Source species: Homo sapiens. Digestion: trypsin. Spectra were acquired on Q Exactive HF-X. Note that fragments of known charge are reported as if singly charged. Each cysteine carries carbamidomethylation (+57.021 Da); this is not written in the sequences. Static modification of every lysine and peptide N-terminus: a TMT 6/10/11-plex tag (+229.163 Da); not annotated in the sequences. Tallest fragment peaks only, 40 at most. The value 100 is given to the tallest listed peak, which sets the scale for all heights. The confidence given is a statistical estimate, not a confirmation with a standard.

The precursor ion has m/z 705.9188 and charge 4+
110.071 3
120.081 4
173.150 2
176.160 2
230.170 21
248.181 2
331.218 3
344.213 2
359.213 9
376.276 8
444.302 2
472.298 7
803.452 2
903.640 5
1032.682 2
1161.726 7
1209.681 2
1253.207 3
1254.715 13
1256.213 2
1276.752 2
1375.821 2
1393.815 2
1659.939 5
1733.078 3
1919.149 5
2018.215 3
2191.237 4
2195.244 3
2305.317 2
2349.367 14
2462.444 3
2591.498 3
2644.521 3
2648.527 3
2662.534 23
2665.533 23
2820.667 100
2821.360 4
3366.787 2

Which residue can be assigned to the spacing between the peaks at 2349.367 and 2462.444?
Observed difference: 113.077. Matching residue: leucine or isoleucine (L/I). Residue mass: 113.084.

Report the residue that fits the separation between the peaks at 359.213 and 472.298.
The distance between the peaks is 113.085, which fits the residue mass of leucine or isoleucine (L/I), 113.084.

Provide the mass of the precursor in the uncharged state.
The m/z less the proton mass (1.00728), all multiplied by 4, is 2819.646 Da.

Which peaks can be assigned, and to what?
y1 +K = 376.276 | y4 +GLK = 903.640 | y5 +E = 1032.682 | y6 +E = 1161.726 | y7 +D = 1276.752 | y8 +V = 1375.821 | y9 +K = 1733.078 | y11 +GE = 1919.149 | y12 +V = 2018.215 | y15 +PSF = 2349.367 | y16 +L = 2462.444 | b1 +E = 359.213 | b2 +L = 472.298 | b5 +PSF = 803.452 | b11 = 1659.939 | a1 = 331.218 | a2 = 444.302 | parent = 2820.667 | imm F = 120.081 | cleaved tag = 230.170

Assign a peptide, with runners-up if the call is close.
1. ELPSFVGEKVDEEGLKK (99%)

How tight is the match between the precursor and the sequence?
The calculated m/z comes out at 705.9187, for an error of +0.2 ppm.

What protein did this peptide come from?
Protein S100-A2 (S100A2, P29034), residues 42 to 58.

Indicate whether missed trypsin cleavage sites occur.
The chain stayed uncut after K9 and K16, which makes 2.